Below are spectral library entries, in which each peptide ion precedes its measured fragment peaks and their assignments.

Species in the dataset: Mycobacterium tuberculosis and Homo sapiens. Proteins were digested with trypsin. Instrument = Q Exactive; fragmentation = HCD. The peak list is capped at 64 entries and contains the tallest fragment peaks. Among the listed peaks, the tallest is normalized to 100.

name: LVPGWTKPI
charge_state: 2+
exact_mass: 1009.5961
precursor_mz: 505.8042
mz: [229.154, 129.102, 185.164, 159.091, 230.149, 399.728, 120.081, 155.081, 341.159, 442.208, 570.303, 701.397, 199.180, 345.154, 136.076, 213.159, 357.248, 175.118, 127.086, 490.260, 671.372, 227.174, 244.108, 424.197, 147.112, 212.138, 589.328, 226.119, 455.236, 183.149, 325.186, 414.212, 644.376, 334.181, 342.202, 587.378, 700.462, 130.065, 201.123, 130.086, 157.133, 229.121, 552.289, 798.447, 361.219, 288.132, 458.299, 173.128, 376.726, 207.076, 416.229, 284.123, 228.097, 116.071, 101.071, 158.092, 246.180, 343.185, 110.071, 488.304, 313.152, 223.107, 143.118, 185.128]
y: [100, 92, 85, 68, 47, 43, 43, 36, 33, 32, 28, 27, 22, 21, 20, 19, 19, 18, 18, 18, 15, 15, 14, 14, 14, 12, 12, 12, 11, 11, 11, 10, 10, 10, 10, 10, 9, 9, 9, 9, 9, 9, 9, 8, 8, 8, 8, 8, 8, 8, 8, 7, 7, 7, 7, 7, 7, 7, 7, 7, 6, 6, 6, 6]
annotation: ["y2", null, "a2", "imm W", null, "y7 2+", null, null, "internal PGW", "internal PGWT", "internal PGWTK", "y6", null, "internal GWT", null, "b2", "y3", null, null, null, null, null, null, null, null, null, null, null, null, null, null, null, "y5", null, null, null, null, null, null, null, null, null, null, "y7", null, null, "y4", null, null, null, "internal WTK", null, null, null, null, null, null, null, null, null, null, null, null, null]
How sure: 99%

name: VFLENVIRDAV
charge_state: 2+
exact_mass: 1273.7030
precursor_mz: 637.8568
mz: [120.081, 234.123, 219.149, 1028.570, 247.144, 262.118, 786.449, 915.490, 157.133, 217.097, 129.102, 136.075, 1013.539, 147.112, 143.118, 130.065, 110.071, 175.118, 175.086, 942.491, 478.268, 333.154, 573.338, 274.118, 245.092, 187.143, 641.333, 173.128, 130.086, 231.114, 272.172, 201.123, 841.453, 215.139, 460.251, 202.082, 774.415, 391.237, 185.128, 260.196, 672.398, 133.043, 284.169, 159.091, 171.112, 435.234, 249.123, 184.072, 847.431, 754.412, 916.482, 364.131, 810.385, 101.071, 104.053, 102.055, 648.331, 158.092, 727.367, 1014.527, 233.164, 112.087, 316.129, 1175.632]
y: [100, 49, 32, 25, 24, 21, 20, 20, 18, 17, 16, 15, 15, 15, 14, 14, 14, 13, 12, 12, 12, 12, 11, 10, 10, 10, 10, 9, 9, 9, 8, 8, 8, 7, 7, 7, 7, 7, 7, 6, 6, 6, 6, 5, 5, 5, 5, 5, 5, 5, 5, 5, 5, 5, 5, 5, 5, 4, 4, 4, 4, 4, 4, 4]
annotation: ["imm F", null, "a2", "y9", "b2", null, "y7", "y8", null, null, null, null, null, null, null, null, null, null, null, null, null, null, "y5", null, null, null, null, null, null, null, null, null, null, null, "y4", null, null, null, null, null, "y6", null, null, null, "y2-H2O", null, null, null, null, null, null, null, null, null, null, "imm E", null, null, null, null, null, "imm R-NH3", null, "y10"]
How sure: 99%

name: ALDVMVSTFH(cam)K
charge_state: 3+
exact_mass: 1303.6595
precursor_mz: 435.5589
mz: [157.133, 120.081, 136.075, 129.102, 187.107, 167.092, 110.071, 175.118, 186.123, 147.112, 657.334, 215.102, 294.181, 473.283, 676.339, 104.053, 341.192, 659.360, 143.118, 130.086, 203.120, 185.129, 141.102, 169.097, 775.409, 159.091, 185.164, 323.179, 301.127, 510.266, 201.123, 127.086, 173.128, 685.356, 906.445, 293.112, 260.195, 177.102, 130.065, 142.086, 115.086, 125.071, 305.161, 213.098, 158.092, 183.149, 187.143, 155.118, 171.112, 378.710, 273.132, 119.049, 229.118, 101.071, 402.242, 231.115, 256.143, 215.139, 199.180, 284.138, 488.257, 581.324, 766.388, 393.249]
y: [100, 99, 80, 65, 64, 42, 39, 36, 36, 31, 29, 28, 28, 28, 27, 25, 24, 23, 22, 20, 20, 19, 18, 16, 16, 15, 12, 12, 12, 11, 11, 11, 11, 10, 10, 10, 10, 9, 9, 9, 9, 8, 8, 8, 8, 8, 8, 8, 8, 8, 8, 8, 7, 7, 7, 7, 7, 7, 6, 6, 6, 6, 6, 6]
annotation: ["a2", "imm F", null, "y1-H2O", null, null, "imm H", null, null, "y1", null, null, null, null, "y5", "imm M", "y2", null, null, "y1-NH3", null, "b2", null, null, "y6", null, null, "y2-H2O", null, null, null, null, null, null, "y7", null, null, null, null, null, null, null, null, null, null, null, null, null, null, null, null, null, null, null, null, null, null, null, null, null, "y3", null, null, null]
How sure: 90%